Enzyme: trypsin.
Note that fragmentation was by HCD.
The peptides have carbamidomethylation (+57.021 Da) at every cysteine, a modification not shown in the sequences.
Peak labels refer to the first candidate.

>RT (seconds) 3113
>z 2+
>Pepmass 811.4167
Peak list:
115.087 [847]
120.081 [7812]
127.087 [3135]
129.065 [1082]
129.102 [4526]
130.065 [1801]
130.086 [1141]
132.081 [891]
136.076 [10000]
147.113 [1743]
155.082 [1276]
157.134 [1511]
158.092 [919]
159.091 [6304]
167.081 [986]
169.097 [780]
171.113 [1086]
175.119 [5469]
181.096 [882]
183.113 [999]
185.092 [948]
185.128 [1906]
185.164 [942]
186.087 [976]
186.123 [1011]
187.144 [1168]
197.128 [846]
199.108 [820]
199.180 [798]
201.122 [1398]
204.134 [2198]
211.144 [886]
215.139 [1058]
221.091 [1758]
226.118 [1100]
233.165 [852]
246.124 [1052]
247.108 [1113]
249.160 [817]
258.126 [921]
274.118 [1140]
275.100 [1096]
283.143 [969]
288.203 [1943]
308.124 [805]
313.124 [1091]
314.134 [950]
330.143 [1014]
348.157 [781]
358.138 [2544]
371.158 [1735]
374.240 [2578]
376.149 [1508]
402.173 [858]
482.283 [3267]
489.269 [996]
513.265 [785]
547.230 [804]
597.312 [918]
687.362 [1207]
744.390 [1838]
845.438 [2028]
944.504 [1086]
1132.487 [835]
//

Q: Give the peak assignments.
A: 147.113 is y1; 204.134 is y2; 374.240 is y4; 489.269 is y5; 687.362 is y7; 744.390 is y8; 845.438 is y9; 944.504 is y10; 221.091 is b2; 308.124 is b3; 129.102 is y1-18; 130.086 is y1-17; 186.123 is y2-18; 547.230 is b5-18; 314.134 is int. PTD; 371.158 is int. GPTD; 136.076 is Imm-Y; 159.091 is Imm-W

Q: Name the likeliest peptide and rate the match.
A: {"YGSWALVTGPTDGIGK": "99%"}

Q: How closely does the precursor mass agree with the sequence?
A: From the calculated m/z, 811.4147, an error of +2.5 ppm follows.

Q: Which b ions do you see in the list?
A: b2 and b3.

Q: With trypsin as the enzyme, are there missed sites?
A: No.